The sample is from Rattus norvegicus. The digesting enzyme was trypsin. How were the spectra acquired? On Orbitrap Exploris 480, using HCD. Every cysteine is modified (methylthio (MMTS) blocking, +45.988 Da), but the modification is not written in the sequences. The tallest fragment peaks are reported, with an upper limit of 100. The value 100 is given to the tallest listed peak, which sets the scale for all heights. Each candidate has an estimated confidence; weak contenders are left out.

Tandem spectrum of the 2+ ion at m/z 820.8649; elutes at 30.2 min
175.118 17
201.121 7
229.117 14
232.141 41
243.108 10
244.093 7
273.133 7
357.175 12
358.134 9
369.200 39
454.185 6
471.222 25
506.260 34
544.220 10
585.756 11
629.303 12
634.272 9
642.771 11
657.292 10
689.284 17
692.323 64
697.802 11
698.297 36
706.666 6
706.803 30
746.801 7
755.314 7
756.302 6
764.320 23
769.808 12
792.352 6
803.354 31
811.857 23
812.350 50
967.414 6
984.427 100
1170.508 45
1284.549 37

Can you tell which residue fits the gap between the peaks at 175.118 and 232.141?
The spacing comes out at 57.023. That corresponds to glycine (G), residue mass 57.021.

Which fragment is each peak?
y1+ = 175.118, a2+ = 201.121, b2+ = 229.117, y2+ = 232.141, internal-QN = 243.108, internal-DQ = 244.093, b3+ = 357.175, internal-DQN = 358.134, y3+ = 369.200, b4-NH3+ = 454.185, b4+ = 471.222, y4+ = 506.260, y9++ = 585.756, a5+ = 629.303, y10-NH3++ = 634.272, y10++ = 642.771, b5+ = 657.292, y6+ = 692.323, y11-H2O++ = 697.802, y11-NH3++ = 698.297, y11++ = 706.803, y12-H2O++ = 755.314, y12++ = 764.320, y7-H2O+ = 803.354, parent-H2O++ = 811.857, parent-NH3++ = 812.350, y8-NH3+ = 967.414, y8+ = 984.427, y9+ = 1170.508, y10+ = 1284.549

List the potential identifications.
IDQNWYEGEHHGR
Estimated probability: 99%

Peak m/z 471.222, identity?
m/z 471.222 is identified as b4+, representing the first 4 residues (IDQN), charge 1+.

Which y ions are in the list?
y1, y2, y3, y4, y6, y8, y9, y10, y11 and y12.

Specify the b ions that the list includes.
b2, b3, b4 and b5.

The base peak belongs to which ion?
The signal at m/z 984.427 is annotated y8+: the last 8 residues (YEGEHHGR), charge 1+.